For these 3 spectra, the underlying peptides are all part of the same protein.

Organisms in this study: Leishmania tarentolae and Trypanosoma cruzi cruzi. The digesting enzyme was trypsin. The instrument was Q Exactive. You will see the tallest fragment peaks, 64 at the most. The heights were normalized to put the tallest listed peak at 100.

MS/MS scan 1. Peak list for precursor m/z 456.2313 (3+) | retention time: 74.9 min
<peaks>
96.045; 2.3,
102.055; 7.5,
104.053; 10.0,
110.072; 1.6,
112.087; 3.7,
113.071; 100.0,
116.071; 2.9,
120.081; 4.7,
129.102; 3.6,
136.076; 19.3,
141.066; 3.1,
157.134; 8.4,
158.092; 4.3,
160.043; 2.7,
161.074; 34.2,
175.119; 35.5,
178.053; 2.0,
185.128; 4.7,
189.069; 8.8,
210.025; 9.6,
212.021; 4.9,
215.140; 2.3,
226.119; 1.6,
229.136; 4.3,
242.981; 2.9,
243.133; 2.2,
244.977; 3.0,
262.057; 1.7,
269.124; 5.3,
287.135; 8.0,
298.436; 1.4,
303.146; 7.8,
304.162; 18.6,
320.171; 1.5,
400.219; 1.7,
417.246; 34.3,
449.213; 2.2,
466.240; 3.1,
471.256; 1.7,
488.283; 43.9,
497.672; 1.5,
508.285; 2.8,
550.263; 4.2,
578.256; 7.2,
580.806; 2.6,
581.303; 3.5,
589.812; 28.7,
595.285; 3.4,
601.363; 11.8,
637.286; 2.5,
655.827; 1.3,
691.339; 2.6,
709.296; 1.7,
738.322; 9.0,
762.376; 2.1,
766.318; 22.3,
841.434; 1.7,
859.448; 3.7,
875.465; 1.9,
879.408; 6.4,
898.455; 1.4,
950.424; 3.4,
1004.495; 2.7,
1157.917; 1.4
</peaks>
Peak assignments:
* 102.06 = E immonium
* 104.05 = M immonium
* 112.09 = R-NH3 immonium
* 136.08 = Y immonium
* 157.13 = int. LA-CO
* 158.09 = y1-NH3
* 161.07 = a2
* 175.12 = y1
* 185.13 = int. LA
* 189.07 = b2
* 215.14 = int. EL-CO
* 243.13 = int. EL
* 287.14 = y2-NH3
* 304.16 = y2
* 320.17 = int. YR
* 400.22 = y3-NH3
* 417.25 = y3
* 449.21 = int. YRE
* 471.26 = y4-NH3
* 488.28 = y4
* 508.29 = y8²⁺
* 578.26 = int. YREE
* 580.81 = y9-H2O²⁺
* 581.30 = y9-NH3²⁺
* 589.81 = y9²⁺
* 601.36 = y5
* 738.32 = a6
* 766.32 = b6
* 841.43 = y7-H2O
* 859.45 = y7
* 879.41 = b7
Top candidate: GMYREELAIER
Estimated confidence: secure

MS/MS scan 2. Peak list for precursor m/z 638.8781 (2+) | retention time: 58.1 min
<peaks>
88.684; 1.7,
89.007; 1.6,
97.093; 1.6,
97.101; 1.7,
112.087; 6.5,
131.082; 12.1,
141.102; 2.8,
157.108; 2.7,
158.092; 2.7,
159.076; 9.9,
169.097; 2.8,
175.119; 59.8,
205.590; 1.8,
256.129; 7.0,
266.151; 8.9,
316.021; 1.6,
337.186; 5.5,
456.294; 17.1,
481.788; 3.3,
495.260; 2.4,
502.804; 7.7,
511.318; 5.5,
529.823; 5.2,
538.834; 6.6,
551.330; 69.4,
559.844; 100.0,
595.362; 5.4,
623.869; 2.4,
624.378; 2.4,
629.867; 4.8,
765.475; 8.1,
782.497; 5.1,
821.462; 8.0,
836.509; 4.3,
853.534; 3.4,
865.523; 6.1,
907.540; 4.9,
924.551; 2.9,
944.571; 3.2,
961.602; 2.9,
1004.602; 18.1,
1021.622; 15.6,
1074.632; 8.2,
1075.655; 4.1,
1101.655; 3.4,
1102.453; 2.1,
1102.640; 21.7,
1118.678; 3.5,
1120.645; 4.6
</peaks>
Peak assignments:
* 112.09 = R-NH3 immonium
* 131.08 = a2
* 141.10 = int. AP-CO
* 157.11 = y1-H2O
* 158.09 = y1-NH3
* 159.08 = b2
* 169.10 = int. AP
* 175.12 = y1
* 256.13 = b3
* 266.15 = int. APP
* 337.19 = int. APPA
* 456.29 = y4
* 495.26 = b6
* 502.80 = y10-NH3²⁺
* 511.32 = y10²⁺
* 551.33 = y11-NH3²⁺
* 559.84 = y11²⁺
* 595.36 = y12²⁺
* 629.87 = precursor-H2O²⁺
* 765.48 = y7-NH3
* 782.50 = y7
* 821.46 = b9
* 836.51 = y8-NH3
* 853.53 = y8
* 907.54 = y9-NH3
* 1004.60 = y10-NH3
* 1021.62 = y10
* 1101.66 = y11-NH3
* 1102.64 = b12
* 1118.68 = y11
Top candidate: SAPPAAGLRPLAR
Estimated confidence: secure

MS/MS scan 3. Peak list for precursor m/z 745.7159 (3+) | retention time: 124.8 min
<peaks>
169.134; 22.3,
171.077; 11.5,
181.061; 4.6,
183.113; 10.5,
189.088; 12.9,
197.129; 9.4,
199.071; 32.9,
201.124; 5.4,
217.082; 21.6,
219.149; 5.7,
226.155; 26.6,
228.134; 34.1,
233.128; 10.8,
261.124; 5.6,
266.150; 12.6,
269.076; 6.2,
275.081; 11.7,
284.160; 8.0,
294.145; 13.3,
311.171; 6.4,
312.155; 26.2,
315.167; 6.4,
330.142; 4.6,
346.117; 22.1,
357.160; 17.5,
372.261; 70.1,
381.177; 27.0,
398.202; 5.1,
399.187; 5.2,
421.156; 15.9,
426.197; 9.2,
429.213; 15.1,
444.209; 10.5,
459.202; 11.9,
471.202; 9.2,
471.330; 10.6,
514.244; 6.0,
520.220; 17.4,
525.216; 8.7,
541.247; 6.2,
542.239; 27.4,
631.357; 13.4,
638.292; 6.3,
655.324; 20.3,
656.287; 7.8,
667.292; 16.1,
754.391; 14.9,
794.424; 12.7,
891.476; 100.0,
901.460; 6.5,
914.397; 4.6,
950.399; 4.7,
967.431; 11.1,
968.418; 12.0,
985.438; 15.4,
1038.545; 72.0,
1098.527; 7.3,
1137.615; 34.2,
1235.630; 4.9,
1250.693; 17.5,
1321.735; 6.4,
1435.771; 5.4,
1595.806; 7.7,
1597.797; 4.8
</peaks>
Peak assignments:
* 169.13 = int. PV-CO
* 183.11 = int. SL-H2O
* 189.09 = a2
* 197.13 = int. PV
* 199.07 = b2-H2O
* 201.12 = int. SL
* 217.08 = b2
* 226.16 = int. PK
* 228.13 = int. LN
* 233.13 = int. PY-CO
* 261.12 = int. PY
* 275.08 = int. C[Carbamidomethyl]N
* 311.17 = int. NPV
* 312.16 = b3-H2O
* 315.17 = int. SLN
* 346.12 = int. C[Carbamidomethyl]NA
* 357.16 = int. PVC[Carbamidomethyl]
* 372.26 = y3
* 421.16 = int. PYC[Carbamidomethyl]
* 426.20 = b4-H2O
* 444.21 = b4
* 459.20 = int. C[Carbamidomethyl]NAL
* 471.20 = int. NPVC[Carbamidomethyl]
* 471.33 = y4
* 520.22 = int. PYC[Carbamidomethyl]V
* 542.24 = int. PVC[Carbamidomethyl]NA
* 631.36 = y5
* 655.32 = int. PVC[Carbamidomethyl]NAL
* 794.42 = y6
* 891.48 = y7
* 914.40 = b8
* 967.43 = b9-H2O
* 968.42 = b9-NH3
* 985.44 = b9
* 1038.55 = y8
* 1098.53 = b10
* 1137.62 = y9
* 1250.69 = y10
* 1321.74 = y11
* 1435.77 = y12
* 1595.81 = y13
Top candidate: ESLNPVC[Carbamidomethyl]NALVFPYC[Carbamidomethyl]VPKK
Estimated confidence: secure

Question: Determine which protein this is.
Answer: Uncharacterized protein (LtaPh_3663500, A0A640KWH9, Leishmania tarentolae).

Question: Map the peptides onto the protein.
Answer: SAPPAAGLRPLAR (12-24), GMYREELAIER (62-72), ESLNPVCNALVFPYCVPKK (140-158).

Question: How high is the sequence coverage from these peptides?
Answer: 43 of 185 residues (23%).